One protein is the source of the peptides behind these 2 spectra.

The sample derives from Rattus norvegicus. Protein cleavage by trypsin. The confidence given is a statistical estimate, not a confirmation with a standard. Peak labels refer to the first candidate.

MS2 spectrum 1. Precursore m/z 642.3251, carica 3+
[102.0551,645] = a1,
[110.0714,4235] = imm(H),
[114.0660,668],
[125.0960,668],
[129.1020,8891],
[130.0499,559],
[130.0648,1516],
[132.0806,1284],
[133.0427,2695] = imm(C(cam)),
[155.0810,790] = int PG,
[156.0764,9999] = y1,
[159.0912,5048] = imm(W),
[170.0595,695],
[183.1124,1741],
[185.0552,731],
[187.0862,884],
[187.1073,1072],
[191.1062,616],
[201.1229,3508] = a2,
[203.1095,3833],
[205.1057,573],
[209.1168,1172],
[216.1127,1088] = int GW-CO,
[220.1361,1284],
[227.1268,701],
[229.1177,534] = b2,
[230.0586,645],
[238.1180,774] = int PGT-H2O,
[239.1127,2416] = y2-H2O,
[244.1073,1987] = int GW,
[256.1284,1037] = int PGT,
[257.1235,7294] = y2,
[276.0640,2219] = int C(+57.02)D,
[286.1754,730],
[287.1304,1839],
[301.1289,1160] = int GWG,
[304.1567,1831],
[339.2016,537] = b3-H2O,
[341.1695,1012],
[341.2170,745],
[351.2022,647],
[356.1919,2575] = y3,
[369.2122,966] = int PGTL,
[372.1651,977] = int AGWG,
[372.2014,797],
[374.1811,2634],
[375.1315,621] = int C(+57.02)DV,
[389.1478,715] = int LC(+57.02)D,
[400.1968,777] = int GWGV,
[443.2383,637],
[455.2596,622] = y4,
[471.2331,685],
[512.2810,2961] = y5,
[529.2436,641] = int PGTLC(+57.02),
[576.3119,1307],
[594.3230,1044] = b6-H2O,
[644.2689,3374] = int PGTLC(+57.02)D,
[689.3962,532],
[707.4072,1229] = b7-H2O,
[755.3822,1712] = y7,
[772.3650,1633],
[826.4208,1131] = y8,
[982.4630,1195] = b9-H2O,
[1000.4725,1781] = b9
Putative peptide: EVKPGTLC(+57.02)DVAGWGVVTH (0.99)

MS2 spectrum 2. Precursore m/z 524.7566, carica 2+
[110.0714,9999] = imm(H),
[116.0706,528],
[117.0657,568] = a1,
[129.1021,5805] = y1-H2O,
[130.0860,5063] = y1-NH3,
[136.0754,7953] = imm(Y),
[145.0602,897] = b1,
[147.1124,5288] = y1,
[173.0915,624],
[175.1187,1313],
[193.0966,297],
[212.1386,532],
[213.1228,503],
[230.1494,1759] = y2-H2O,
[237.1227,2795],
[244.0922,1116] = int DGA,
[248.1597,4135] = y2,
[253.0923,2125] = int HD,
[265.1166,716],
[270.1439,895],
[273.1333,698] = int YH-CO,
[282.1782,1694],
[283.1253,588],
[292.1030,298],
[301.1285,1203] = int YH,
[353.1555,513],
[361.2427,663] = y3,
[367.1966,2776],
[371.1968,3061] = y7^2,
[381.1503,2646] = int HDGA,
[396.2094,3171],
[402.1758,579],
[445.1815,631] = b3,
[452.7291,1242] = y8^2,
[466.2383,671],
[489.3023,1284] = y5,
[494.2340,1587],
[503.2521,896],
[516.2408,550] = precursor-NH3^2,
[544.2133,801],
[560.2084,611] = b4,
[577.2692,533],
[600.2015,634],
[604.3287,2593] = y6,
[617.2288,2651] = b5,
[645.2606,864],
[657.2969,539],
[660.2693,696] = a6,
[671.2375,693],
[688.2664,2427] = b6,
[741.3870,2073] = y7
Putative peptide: (+43.01)-TYHDGAITK (0.90)

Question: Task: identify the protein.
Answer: Complement factor D (Cfd, P32038).

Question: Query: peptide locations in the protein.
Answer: EVKPGTLCDVAGWGVVTH (142-159), TYHDGAITK (184-192).

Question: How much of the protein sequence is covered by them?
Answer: Of 263 residues, they cover 27 (10%).